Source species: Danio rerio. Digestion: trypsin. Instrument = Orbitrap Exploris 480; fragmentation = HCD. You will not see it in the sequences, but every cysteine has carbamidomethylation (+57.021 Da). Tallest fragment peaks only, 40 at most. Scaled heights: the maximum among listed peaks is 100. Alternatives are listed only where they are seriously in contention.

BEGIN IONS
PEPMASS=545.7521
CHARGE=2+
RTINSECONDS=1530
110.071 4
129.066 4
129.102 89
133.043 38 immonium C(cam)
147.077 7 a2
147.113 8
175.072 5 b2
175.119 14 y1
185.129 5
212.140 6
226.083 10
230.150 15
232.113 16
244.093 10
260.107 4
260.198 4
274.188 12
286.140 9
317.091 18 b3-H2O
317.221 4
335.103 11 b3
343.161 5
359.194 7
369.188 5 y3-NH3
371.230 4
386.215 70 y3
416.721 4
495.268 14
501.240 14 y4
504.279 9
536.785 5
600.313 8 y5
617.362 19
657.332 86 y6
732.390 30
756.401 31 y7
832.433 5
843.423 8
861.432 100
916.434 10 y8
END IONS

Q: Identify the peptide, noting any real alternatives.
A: {"SSCVGVDPNR": "99%"}

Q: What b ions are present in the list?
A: b2 and b3.